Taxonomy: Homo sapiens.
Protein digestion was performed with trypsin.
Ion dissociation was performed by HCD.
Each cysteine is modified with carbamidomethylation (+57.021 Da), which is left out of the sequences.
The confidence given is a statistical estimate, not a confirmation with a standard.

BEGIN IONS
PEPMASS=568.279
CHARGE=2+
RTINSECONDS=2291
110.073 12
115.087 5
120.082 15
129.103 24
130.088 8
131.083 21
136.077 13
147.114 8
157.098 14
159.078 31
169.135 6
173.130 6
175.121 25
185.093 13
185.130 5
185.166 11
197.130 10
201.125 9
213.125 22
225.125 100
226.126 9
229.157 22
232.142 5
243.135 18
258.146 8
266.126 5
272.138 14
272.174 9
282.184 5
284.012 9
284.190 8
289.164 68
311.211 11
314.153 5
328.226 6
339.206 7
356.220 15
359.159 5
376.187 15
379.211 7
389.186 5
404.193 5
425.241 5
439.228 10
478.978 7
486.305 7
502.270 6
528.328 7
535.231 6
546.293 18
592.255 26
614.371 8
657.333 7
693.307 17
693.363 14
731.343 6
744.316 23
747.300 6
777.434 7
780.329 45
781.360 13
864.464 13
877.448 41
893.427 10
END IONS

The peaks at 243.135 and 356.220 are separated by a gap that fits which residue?
Observed 113.085, residue mass 113.084, matched to leucine or isoleucine (L/I).

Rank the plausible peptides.
[+42.0106]-TVLSTGMDNR - confident, 99%

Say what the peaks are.
175.12: y1 | 225.13: b2-18 | 243.14: b2 | 272.14: y2-17 | 289.16: y2 | 328.23: a3 | 356.22: b3 | 404.19: y3 | 425.24: b4-18 | 535.23: y4 | 592.26: y5 | 693.31: y6 | 780.33: y7 | 893.43: y8